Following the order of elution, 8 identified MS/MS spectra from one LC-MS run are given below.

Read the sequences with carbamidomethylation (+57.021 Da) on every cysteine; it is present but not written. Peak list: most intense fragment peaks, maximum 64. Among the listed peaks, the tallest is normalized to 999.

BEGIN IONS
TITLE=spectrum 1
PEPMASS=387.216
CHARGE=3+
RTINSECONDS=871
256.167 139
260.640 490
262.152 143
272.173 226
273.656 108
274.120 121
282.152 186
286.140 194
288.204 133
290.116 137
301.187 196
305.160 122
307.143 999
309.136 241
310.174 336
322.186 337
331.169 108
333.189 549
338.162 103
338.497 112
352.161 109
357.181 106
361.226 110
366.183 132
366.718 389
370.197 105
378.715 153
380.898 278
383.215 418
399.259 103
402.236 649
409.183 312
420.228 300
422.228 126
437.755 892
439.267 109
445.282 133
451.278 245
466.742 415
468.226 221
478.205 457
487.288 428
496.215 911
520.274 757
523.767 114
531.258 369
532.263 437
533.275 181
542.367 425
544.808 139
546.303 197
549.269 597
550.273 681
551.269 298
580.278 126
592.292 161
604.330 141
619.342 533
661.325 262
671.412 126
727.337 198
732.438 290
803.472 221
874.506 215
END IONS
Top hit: ADVAALVHHAR (0.99)
Elemental formula: C50H82N18O14; Calculated monoisotopic mass: 1158.6258 Da
Fragment ions: y8++ 437.755 | y4 520.274 | y7++ 402.236 | y5 619.342 | y4++ 260.640 | y9++ 487.288 | y3 383.215 | y6++ 366.718 | y5++ 310.174 | y6 732.438 | y7 803.472 | y8 874.506 | b3 286.140 | internal AAL 256.167 | y10++ 544.808 | y3-NH3 366.183 | b4 357.181

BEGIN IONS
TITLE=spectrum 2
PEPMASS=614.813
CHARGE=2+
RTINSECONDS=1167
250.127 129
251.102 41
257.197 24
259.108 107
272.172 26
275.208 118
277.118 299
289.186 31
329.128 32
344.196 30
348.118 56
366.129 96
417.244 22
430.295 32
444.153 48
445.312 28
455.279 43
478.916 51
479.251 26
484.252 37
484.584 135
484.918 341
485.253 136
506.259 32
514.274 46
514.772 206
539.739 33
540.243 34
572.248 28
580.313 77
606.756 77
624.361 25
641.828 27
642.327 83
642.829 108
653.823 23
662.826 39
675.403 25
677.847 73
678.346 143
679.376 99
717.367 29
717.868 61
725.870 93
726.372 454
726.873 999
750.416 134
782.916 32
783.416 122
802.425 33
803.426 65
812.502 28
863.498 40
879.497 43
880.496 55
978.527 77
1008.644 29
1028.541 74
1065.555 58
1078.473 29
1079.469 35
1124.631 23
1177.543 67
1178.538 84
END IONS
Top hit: YSDLAVYQAAK (0.90)
Elemental formula: C56H85N13O18; Calculated monoisotopic mass: 1227.6136 Da
Fragment ions: y7 750.416 | y6 679.376 | b3 366.129 | y9 978.527 | y5 580.313 | y10 1065.555 | b3-H2O 348.118 | b2 251.102 | y8 863.498 | y3 289.186 | y4 417.244

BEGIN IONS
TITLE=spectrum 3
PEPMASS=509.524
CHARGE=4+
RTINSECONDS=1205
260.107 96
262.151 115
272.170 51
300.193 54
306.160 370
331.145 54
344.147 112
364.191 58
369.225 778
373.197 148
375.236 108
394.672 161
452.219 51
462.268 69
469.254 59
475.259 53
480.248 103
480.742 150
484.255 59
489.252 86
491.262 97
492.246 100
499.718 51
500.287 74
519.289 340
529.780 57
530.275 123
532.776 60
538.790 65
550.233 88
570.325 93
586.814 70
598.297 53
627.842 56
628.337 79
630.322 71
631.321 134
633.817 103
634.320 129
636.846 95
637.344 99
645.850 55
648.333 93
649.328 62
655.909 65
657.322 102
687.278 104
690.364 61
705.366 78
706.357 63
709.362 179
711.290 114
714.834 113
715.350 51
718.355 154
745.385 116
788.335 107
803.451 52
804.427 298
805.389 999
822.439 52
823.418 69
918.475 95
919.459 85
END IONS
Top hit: QYAHAAVVHVLTPEGSISR (0.90)
Elemental formula: C90H143N27O27; Calculated monoisotopic mass: 2034.0647 Da
Fragment ions: y5 519.289 | b9-NH3++ 480.742 | y7++ 373.197 | b10-NH3++ 530.275 | y7 745.385 | y2 262.151 | y3 375.236 | b9-H2O++ 480.248 | b12-NH3++ 637.344 | b12-H2O++ 636.846 | y6 648.333 | b9++ 489.252 | y6-H2O 630.322 | b11-NH3++ 586.814 | y4 462.268 | b8-NH3 823.418 | b10++ 538.790 | y7-H2O++ 364.191 | b10-H2O++ 529.780 | b12++ 645.850

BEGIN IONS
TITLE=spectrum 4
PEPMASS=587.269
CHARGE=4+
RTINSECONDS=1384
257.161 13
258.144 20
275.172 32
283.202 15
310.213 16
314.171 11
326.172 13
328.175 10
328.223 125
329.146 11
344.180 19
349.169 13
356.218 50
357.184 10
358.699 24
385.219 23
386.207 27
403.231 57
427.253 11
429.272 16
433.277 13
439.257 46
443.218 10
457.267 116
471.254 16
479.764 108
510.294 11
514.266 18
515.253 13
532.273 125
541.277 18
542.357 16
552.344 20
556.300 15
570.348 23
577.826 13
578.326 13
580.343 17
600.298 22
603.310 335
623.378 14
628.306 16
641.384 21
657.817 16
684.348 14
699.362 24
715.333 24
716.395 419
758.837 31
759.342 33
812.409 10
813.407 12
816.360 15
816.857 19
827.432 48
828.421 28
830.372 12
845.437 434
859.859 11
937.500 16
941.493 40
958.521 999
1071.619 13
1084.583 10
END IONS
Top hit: AERPSSSDSDDDFDELFGTKK (0.90)
Elemental formula: C98H148N26O41; Calculated monoisotopic mass: 2345.0295 Da
Fragment ions: y7-NH3++ 403.231 | y13++ M+1 759.342 | y13++ 758.837 | b7 715.333 | y10++ 600.298 | y14++ M+1 816.857 | b5 541.277 | y5 580.343 | y11++ 657.817 | y8 937.500 | b6 628.306 | y14++ 816.360 | b7-H2O++ 349.169 | y4 433.277 | b8 830.372 | y15++ 859.859 | b3 357.184 | y9 1084.583
Probably mixed in: TILELAEQQK/2 at m/z 586.83, with y2 275.172 | b3 328.223 | b4 457.267 | y4 532.273 | b5 570.348 | y5 603.310 | b6 641.384 | y6 716.395 | y7 845.437 | y8 958.521

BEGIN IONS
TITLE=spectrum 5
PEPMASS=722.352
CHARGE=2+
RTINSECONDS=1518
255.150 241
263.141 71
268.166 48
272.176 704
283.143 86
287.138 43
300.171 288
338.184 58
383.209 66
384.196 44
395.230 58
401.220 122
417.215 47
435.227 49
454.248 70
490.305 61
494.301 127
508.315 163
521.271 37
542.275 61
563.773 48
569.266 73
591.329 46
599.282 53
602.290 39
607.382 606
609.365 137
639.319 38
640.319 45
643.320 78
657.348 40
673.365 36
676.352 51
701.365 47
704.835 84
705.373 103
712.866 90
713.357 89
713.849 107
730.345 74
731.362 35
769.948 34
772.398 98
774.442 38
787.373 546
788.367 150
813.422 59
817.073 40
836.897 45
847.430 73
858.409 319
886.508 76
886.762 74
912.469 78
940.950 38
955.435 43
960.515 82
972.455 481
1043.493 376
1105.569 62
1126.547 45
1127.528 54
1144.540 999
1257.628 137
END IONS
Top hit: WLTANAGSTGFYR (0.99)
Elemental formula: C66H94N18O19; Calculated monoisotopic mass: 1442.6943 Da
Fragment ions: y11 1144.540 | a2 272.176 | y7 787.373 | y9 972.455 | y10 1043.493 | y8 858.409 | b2 300.171 | y12 1257.628 | b3 401.220 | prec-NH3++ 713.849 | prec-H2O++ 713.357 | y5 643.320 | y6 730.345 | b5-NH3 569.266 | b4-H2O 454.248 | b3-H2O 383.209 | y4 542.275 | y2 338.184 | y11-NH3 1127.528 | y11-H2O++ 563.773 | b6-NH3 640.319 | y11-H2O 1126.547 | internal TAN 287.138 | y9-NH3 955.435 | b6-H2O 639.319

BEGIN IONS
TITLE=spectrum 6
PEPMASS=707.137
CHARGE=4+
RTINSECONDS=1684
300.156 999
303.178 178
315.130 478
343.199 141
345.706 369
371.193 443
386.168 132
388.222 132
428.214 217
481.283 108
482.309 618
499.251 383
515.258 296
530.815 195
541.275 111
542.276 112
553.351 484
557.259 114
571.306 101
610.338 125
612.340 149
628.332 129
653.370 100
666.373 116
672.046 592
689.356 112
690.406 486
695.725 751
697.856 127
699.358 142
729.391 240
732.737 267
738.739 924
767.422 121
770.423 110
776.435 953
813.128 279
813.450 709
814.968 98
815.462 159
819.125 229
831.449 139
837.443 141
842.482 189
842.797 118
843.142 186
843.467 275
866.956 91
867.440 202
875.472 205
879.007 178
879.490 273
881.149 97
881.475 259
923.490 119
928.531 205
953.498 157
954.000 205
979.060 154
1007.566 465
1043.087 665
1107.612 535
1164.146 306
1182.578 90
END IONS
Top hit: ALDAQLEAGTVQSRPLDVSALHAPLPR (0.99)
Elemental formula: C123H205N37O39; Calculated monoisotopic mass: 2824.5195 Da
Fragment ions: b3 300.156 | y22+++ 776.435 | y21+++ 738.739 | y20+++ 695.725 | y20++ 1043.087 | y4 482.309 | y19+++ 672.046 | y21++ 1107.612 | y6 690.406 | y5 553.351 | internal DAQ 315.130 | y19++ 1007.566 | b4 371.193 | b5 499.251 | y6++ 345.706 | y22++ 1164.146 | y23+++ 819.125 | internal LDAQ 428.214 | y17++ 928.531 | y10++ 530.815 | y16++ 879.007 | y15++ M+1 815.462 | y18++ 979.060 | b6 612.340 | a4 343.199 | y24+++ 842.797 | y9++ 481.283 | y15++ 814.968 | y25+++ 881.149

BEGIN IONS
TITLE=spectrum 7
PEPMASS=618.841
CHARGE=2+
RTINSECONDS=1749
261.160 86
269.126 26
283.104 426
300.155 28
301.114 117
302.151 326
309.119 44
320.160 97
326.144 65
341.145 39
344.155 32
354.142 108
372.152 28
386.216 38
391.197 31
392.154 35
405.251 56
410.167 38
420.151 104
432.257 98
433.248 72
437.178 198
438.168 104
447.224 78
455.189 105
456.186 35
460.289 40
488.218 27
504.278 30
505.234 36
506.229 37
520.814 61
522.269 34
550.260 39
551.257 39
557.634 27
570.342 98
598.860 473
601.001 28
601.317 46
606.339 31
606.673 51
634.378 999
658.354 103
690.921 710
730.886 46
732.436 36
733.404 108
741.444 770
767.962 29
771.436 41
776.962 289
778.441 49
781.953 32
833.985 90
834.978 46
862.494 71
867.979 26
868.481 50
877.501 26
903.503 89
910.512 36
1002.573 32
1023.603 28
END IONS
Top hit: SFVGLYALPNR (0.90)
Elemental formula: C58H89N15O15; Calculated monoisotopic mass: 1235.6663 Da
Fragment ions: y6 733.404 | y5 570.342 | y8 903.503 | y3 386.216 | y9 1002.573 | b4 391.197 | b5 504.278
Probably mixed in: EGNATIAGVIRLPESGLR/3 at m/z 618.35, with b3 301.114 | b4 372.152 | y4 432.257 | y6 658.354 | y7 771.436

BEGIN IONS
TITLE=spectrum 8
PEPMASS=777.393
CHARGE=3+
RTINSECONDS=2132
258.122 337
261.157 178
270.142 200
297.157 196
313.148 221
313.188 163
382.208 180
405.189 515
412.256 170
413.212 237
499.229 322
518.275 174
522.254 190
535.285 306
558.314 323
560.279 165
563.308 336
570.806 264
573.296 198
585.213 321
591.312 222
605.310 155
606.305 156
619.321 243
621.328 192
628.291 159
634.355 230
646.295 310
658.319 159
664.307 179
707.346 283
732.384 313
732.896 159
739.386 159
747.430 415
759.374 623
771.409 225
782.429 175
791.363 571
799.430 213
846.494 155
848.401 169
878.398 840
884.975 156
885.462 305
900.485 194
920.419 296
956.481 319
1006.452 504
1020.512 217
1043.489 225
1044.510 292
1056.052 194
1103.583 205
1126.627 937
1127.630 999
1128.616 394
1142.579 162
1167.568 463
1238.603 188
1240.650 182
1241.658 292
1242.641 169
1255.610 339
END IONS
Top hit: AAAQAPFLEGLAALQSGDSTGAQR (0.90)
Elemental formula: C99H160N30O35; Calculated monoisotopic mass: 2329.1662 Da
Fragment ions: y9 878.398 | y8 791.363 | y10 1006.452 | b10 956.481 | y15-H2O++ 707.346 | y6 619.321 | b5 413.212 | y11++ 560.279

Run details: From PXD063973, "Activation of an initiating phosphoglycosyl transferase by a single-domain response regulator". In terms of species, the sample is from Myxococcus xanthus DK 1622. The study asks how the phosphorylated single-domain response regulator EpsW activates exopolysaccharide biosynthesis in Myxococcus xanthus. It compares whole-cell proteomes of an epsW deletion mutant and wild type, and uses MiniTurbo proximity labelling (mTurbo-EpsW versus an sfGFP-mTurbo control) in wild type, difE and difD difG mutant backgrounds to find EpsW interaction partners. The protein sample was treated with trypsin for digestion. The peptide ions were fragmented by HCD; the mass spectrometer was Orbitrap Exploris 480.